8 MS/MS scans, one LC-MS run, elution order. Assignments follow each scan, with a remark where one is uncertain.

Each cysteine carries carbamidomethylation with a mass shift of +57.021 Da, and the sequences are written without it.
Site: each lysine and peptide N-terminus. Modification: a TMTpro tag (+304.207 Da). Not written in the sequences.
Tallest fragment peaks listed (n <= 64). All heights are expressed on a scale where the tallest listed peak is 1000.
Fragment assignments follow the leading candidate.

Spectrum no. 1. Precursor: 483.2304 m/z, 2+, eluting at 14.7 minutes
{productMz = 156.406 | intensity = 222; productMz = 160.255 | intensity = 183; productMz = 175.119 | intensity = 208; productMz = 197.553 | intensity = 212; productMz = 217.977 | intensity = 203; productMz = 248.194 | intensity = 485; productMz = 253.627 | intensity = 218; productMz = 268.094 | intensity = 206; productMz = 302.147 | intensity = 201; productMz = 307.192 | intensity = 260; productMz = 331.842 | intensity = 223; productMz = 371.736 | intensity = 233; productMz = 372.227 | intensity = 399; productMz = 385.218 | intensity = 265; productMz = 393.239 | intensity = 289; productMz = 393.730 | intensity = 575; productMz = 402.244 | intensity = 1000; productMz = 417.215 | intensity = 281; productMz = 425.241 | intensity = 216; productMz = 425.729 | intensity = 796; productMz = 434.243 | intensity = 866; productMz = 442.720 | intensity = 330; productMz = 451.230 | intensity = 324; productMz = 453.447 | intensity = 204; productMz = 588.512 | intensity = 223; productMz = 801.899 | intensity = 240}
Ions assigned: no assignments
Putative peptide: no peptide assigned
Observed mass: 964.446 Da

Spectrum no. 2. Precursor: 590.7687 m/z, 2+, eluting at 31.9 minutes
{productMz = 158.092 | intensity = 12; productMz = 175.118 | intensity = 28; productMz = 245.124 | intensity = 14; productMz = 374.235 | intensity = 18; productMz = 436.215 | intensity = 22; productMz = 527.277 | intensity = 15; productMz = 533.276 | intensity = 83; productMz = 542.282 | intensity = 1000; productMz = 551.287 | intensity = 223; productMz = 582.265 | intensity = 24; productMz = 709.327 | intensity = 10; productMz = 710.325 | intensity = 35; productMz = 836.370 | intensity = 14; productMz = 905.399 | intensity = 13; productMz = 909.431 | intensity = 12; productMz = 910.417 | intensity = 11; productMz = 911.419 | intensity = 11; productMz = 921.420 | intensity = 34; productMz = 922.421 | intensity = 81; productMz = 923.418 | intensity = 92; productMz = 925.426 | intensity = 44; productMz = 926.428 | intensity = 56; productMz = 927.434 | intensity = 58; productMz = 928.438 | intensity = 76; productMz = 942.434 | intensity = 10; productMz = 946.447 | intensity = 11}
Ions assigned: no assignments
Putative peptide: not identified
Observed mass: 1179.523 Da

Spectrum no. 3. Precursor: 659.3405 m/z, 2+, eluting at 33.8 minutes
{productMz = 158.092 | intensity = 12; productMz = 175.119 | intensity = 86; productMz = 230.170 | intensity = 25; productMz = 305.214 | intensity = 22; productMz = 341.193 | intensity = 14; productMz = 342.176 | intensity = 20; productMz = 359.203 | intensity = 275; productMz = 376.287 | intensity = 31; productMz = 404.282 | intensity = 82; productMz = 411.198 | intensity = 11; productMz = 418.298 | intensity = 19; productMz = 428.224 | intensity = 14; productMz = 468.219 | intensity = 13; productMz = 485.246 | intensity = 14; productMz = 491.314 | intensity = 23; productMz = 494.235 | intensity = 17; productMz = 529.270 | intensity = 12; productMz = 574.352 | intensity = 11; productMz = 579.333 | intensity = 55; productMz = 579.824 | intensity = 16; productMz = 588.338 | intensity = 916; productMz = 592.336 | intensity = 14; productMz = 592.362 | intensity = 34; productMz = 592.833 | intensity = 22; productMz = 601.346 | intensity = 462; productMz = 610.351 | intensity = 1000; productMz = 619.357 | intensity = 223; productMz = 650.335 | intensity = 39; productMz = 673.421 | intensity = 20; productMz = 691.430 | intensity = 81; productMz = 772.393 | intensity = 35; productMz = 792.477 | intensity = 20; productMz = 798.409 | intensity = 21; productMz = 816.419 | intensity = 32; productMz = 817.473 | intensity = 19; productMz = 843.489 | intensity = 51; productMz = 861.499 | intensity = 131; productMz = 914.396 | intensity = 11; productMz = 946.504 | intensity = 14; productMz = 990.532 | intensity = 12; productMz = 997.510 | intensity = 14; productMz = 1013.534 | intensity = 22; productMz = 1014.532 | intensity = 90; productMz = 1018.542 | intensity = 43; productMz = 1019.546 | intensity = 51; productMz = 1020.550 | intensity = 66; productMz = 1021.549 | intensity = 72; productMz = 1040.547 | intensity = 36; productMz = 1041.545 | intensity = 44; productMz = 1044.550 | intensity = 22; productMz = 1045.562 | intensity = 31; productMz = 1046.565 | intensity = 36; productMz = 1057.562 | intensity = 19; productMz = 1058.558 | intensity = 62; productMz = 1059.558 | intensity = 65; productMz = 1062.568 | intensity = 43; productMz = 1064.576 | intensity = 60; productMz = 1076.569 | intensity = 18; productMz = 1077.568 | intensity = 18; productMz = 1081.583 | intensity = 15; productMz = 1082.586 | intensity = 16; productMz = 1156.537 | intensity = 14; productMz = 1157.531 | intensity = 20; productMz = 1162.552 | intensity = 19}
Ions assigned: 610.351 is parent-H3PO4^2; 359.203 is y3; 861.499 is b6-H3PO4; 175.119 is y1; 404.282 is b1; 691.430 is b4; 650.335 is parent-H2O^2; 592.362 is b3; 816.419 is y8-H3PO4; 376.287 is a1; 491.314 is b2; 305.214 is intact tag; 673.421 is b4-H2O; 792.477 is b5; 342.176 is y3-NH3; 341.193 is y3-H2O; 428.224 is y4-H3PO4; 158.092 is y1-NH3; 529.270 is y5-H3PO4; 914.396 is y8; 574.352 is b3-H2O
Putative peptide: VSTVTS[Phospho]PSR (prob. 99%)
Formula: C46[13C]7H94N13[15N]2O21P
Bond coverage: 7 of 8
From protein: Protein ELYS (AHCTF1, Q8WYP5)
Location: 1893-1901
Observed mass: 1316.666 Da

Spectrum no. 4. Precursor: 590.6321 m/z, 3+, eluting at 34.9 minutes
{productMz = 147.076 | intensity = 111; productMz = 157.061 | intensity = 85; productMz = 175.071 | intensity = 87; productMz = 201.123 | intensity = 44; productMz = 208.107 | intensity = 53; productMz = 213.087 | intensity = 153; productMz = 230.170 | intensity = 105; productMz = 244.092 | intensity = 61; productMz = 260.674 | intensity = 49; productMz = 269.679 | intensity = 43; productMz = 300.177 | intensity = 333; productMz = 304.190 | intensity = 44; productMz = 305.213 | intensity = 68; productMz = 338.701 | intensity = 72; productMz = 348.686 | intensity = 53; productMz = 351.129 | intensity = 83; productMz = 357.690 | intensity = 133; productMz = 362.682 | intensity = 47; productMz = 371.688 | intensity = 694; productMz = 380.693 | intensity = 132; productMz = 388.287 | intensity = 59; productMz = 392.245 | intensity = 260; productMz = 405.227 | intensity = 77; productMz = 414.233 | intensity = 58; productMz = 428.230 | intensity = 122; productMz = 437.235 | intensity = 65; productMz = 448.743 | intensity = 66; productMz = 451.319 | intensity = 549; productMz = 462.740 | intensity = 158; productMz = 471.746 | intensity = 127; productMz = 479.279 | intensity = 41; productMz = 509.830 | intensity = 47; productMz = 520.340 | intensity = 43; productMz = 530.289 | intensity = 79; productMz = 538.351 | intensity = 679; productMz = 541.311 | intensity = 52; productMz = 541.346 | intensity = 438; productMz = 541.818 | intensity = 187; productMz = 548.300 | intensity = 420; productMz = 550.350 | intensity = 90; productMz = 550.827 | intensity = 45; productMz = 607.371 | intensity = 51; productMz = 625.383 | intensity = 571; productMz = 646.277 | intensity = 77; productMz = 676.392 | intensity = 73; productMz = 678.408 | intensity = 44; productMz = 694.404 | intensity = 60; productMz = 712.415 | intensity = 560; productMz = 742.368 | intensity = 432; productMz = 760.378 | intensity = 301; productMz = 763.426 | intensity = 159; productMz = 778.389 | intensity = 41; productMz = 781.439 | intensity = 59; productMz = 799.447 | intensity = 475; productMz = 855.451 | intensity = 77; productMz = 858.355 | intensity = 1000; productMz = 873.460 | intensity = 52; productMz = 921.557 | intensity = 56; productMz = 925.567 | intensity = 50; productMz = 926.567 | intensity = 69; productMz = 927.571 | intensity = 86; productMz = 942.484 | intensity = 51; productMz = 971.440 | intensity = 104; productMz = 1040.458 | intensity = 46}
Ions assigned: 858.355 is b5; 538.351 is y2; 625.383 is y3; 712.415 is y4; 451.319 is y1; 799.447 is y5; 548.300 is b3-H3PO4; 760.378 is b5-H3PO4; 392.245 is b1; 213.087 is int. PD; 147.076 is int. SS-CO; 971.440 is b6; 175.071 is int. SS; 157.061 is int. SS-H2O; 646.277 is b3; 305.213 is intact tag; 694.404 is y4-H2O; 781.439 is y5-H2O; 873.460 is b6-H3PO4; 607.371 is y3-H2O; 260.674 is y2-H2O^2; 1040.458 is b7-H2O; 201.123 is int. LS; 304.190 is y3-H2O^2; 520.340 is y2-H2O; 269.679 is y2^2; 479.279 is b2
Putative peptide: SSS[Phospho]PDLSSSSK (prob. 95%)
Formula: C58[13C]14H123N14[15N]4O30P
Bond coverage: 9 of 10
From protein: Protein furry homolog (FRY, Q5TBA9)
Location: 1938-1948
Observed mass: 1768.874 Da

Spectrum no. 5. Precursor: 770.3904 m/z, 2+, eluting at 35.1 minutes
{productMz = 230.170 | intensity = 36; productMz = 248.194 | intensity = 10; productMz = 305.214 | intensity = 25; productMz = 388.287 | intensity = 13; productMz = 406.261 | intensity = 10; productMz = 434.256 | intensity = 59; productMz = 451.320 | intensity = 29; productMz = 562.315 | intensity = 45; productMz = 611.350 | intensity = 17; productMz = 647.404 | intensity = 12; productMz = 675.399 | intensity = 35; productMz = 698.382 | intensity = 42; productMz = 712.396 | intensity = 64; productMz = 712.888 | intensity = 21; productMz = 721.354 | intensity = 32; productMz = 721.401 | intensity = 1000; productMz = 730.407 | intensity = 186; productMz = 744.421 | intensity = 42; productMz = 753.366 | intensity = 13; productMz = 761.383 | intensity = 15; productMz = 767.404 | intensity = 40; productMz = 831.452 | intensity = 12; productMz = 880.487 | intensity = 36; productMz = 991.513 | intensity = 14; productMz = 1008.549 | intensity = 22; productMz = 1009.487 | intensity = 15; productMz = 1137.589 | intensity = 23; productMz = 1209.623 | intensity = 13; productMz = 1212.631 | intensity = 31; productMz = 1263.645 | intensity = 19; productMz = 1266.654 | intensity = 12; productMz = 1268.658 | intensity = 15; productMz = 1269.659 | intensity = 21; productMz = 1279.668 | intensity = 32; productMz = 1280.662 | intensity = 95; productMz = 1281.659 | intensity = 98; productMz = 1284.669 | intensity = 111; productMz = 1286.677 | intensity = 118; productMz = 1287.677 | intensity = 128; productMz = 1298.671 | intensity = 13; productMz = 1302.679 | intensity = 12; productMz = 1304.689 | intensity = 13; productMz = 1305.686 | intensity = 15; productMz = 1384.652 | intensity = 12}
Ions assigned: 721.401 is parent-H3PO4^2; 434.256 is b1; 562.315 is b2; 744.421 is b4-H3PO4; 698.382 is y3; 767.404 is y4-H3PO4; 880.487 is y5-H3PO4; 675.399 is b3; 451.320 is y1; 305.214 is intact tag; 1008.549 is y6-H3PO4; 611.350 is y2; 761.383 is parent-H2O^2; 831.452 is b5-H3PO4; 647.404 is a3; 406.261 is a1
Putative peptide: EQLS[Phospho]SCK (prob. 98%)
Formula: C49[13C]14H109N12[15N]4O23PS
Bond coverage: 6 of 6
From protein: Uncharacterized protein C11orf96 (C11orf96, Q7Z7L8)
Location: 102-108
Observed mass: 1538.766 Da

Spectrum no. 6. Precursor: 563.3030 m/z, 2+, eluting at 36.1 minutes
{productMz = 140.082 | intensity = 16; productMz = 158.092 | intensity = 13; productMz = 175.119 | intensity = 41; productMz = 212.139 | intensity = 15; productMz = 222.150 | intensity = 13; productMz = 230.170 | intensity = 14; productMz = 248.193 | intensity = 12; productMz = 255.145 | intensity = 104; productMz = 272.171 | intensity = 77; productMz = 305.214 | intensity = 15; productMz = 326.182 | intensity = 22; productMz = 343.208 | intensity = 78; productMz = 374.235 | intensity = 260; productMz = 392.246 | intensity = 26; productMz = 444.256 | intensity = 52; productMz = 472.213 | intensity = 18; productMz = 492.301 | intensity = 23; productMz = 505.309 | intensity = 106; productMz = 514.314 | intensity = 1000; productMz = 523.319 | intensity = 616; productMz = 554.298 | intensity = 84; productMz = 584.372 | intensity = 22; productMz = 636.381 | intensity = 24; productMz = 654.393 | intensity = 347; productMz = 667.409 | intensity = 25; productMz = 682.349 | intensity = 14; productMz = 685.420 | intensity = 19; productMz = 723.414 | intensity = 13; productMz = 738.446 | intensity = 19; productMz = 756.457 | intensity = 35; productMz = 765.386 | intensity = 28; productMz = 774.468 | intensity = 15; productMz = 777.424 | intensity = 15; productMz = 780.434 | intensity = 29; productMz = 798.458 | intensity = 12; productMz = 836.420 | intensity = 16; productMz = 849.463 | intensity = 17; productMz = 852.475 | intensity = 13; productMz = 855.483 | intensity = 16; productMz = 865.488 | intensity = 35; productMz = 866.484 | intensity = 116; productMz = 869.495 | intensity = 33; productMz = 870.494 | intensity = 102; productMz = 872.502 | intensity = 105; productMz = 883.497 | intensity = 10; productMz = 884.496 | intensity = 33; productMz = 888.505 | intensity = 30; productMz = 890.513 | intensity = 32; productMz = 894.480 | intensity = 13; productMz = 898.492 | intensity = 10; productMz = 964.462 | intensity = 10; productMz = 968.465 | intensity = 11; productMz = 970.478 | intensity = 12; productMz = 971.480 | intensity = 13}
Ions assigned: 514.314 is parent-H3PO4^2; 654.393 is y6; 255.145 is y2-NH3; 554.298 is parent-H2O^2; 343.208 is y3; 272.171 is y2; 444.256 is y4; 175.119 is y1; 756.457 is b5-H3PO4; 765.386 is b4-H2O; 636.381 is y6-H2O; 584.372 is b3-H3PO4; 326.182 is y3-NH3; 685.420 is b4-H3PO4; 472.213 is b1; 836.420 is b5-H2O; 305.214 is intact tag; 682.349 is b3; 158.092 is y1-NH3
Putative peptide: S[Phospho]PLTAPR (prob. 99%)
Formula: C40[13C]7H82N11[15N]2O16P
Bond coverage: 5 of 6
From protein: Protein FAM181B (FAM181B, A6NEQ2)
Location: 335-341
Observed mass: 1124.591 Da

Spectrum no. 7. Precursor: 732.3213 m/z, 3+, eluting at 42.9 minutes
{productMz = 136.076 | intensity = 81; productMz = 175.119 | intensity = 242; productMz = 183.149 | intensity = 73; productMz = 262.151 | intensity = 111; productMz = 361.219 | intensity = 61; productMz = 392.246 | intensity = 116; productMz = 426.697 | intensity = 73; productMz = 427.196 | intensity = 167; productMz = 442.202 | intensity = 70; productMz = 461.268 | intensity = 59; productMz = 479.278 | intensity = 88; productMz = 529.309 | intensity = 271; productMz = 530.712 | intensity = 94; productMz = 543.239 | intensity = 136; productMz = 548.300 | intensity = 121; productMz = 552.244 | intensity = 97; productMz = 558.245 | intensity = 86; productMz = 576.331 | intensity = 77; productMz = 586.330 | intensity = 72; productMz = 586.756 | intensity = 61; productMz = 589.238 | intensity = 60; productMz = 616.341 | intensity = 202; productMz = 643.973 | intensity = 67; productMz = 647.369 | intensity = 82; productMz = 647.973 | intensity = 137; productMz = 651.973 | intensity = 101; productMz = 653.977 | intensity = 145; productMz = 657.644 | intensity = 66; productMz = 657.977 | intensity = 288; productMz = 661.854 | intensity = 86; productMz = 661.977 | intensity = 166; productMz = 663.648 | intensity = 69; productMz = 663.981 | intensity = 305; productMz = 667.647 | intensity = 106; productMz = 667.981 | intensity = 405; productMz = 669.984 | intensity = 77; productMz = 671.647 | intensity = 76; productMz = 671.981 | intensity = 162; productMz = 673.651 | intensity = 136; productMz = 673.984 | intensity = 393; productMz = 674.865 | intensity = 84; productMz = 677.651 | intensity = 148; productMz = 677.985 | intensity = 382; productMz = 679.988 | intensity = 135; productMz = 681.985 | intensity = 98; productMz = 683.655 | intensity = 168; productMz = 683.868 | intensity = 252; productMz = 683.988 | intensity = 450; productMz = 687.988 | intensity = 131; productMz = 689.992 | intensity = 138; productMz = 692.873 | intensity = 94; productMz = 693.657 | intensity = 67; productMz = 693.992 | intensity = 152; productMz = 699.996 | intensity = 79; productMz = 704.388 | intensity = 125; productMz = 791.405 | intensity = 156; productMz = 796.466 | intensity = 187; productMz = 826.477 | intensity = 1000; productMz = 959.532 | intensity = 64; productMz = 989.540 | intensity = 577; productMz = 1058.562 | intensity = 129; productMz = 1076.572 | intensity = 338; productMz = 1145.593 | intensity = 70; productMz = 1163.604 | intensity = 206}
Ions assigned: no assignments
Putative peptide: not identified
Observed mass: 2193.942 Da

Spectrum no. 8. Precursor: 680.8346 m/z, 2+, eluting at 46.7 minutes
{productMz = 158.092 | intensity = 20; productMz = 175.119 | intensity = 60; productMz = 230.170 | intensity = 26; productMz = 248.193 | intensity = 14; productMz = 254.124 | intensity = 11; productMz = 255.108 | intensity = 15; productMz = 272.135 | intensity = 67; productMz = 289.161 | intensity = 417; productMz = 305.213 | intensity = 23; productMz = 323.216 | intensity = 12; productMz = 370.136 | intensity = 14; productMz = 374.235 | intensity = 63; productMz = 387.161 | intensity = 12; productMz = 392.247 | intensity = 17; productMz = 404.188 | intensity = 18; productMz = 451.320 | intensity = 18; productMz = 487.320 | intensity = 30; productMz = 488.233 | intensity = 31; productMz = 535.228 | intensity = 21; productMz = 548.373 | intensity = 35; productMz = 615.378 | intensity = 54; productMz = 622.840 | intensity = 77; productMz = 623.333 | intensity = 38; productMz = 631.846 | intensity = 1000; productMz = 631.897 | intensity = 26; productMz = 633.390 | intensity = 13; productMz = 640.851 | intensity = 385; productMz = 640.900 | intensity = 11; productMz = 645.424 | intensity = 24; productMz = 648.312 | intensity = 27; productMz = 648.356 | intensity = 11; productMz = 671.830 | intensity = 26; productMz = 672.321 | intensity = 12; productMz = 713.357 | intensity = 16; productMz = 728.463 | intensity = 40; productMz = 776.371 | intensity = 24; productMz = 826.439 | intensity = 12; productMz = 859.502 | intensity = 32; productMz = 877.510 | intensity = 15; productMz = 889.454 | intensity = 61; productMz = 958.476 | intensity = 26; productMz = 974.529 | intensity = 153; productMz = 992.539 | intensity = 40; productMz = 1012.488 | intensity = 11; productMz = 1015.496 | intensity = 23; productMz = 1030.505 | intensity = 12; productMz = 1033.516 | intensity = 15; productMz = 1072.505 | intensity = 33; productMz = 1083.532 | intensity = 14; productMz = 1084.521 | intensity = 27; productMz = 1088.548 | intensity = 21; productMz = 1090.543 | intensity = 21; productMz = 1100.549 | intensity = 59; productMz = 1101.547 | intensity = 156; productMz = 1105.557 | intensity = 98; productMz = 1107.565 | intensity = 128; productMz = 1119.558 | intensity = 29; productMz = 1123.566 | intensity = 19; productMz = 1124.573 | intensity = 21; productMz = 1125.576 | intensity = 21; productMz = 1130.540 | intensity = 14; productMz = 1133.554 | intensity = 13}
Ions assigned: 631.846 is parent-H3PO4^2; 289.161 is y2; 974.529 is b6-H3PO4; 272.135 is y2-NH3; 889.454 is y7; 175.119 is y1; 615.378 is b3-H3PO4; 728.463 is b4-H3PO4; 1072.505 is b6; 859.502 is b5-H3PO4; 487.320 is b2-H3PO4; 648.312 is y5; 671.830 is parent-H2O^2; 776.371 is y6; 305.213 is intact tag; 535.228 is y4; 158.092 is y1-NH3; 404.188 is y3; 713.357 is b3; 387.161 is y3-NH3; 826.439 is b4; 672.321 is parent-NH3^2
Putative peptide: S[Phospho]LQLMDNR (prob. 99%)
Formula: C47[13C]7H95N14[15N]2O20PS
Bond coverage: 7 of 7
From protein: Dedicator of cytokinesis protein 5 (DOCK5, Q9H7D0)
Location: 1766-1773
Observed mass: 1359.655 Da

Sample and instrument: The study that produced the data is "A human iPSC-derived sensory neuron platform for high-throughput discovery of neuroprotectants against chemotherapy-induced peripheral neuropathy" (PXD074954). Source species: Homo sapiens. Sample details: run type: fraction series; extract: Fe-NTA phosphopeptide enrichment; fraction: 4. Digestion enzyme: trypsin. Instrument: Orbitrap Ascend (fragmentation by HCD).